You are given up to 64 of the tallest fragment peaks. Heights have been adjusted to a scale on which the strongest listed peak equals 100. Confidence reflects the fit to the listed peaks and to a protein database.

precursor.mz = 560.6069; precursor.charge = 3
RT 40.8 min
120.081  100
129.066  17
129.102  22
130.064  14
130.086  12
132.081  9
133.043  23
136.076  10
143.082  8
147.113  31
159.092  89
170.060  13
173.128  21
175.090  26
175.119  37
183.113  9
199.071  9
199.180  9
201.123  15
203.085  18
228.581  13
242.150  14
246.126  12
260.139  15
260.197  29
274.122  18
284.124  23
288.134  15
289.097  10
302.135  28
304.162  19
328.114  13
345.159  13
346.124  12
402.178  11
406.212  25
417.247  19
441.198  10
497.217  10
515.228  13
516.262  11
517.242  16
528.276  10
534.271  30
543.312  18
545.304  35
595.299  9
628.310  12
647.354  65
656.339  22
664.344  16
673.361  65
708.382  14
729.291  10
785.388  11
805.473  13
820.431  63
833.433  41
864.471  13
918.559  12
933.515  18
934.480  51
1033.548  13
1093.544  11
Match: ESELQC(cam)LFQQIER
Certainty: 0.99
Mods: carbamidomethylation on C6
Molecular formula: C71H114N20O25S
Calculated mass: 1678.7985 Da
Intensity explained: 35%
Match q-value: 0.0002
Protein: Centrosomal protein of 128 kDa (CEP128, Q6ZU80)
Taxon: Homo sapiens
Fragment ions: 175.12 y1+, 304.16 y2+, 417.25 y3+, 545.30 y4+, 673.36 y5+, 820.43 y6+, 933.52 y7+, 1093.54 y8+, 346.12 b3+, 528.28 y4-NH3+, 656.34 y5-NH3+, 199.07 b2-H2O+, 328.11 b3-H2O+, 441.20 b4-H2O+, 729.29 b6-H2O+, 402.18 internal-LQC(cam), 120.08 immonium F, 133.04 immonium C(cam)
Further peaks fit a co-eluting peptide: MAAASTLVTWLQC(cam)VK (3+), giving 147.11 y1+, 203.09 b2+, 274.12 b3+, 345.16 b4+, 406.21 y3+, 534.27 y4+, 647.35 y5+, 833.43 y6+, 934.48 y7+, 1033.55 y8+

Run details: Species: Homo sapiens. The sample: material: stress granule immunoprecipitate; genotype: FUS P525L; treatment: anti-GFP pull-down (GFP-G3BP1); stress: sodium arsenite 0.5 mM. Peptides were generated by digestion with trypsin. Spectra from Orbitrap Exploris 480, fragmentation method HCD.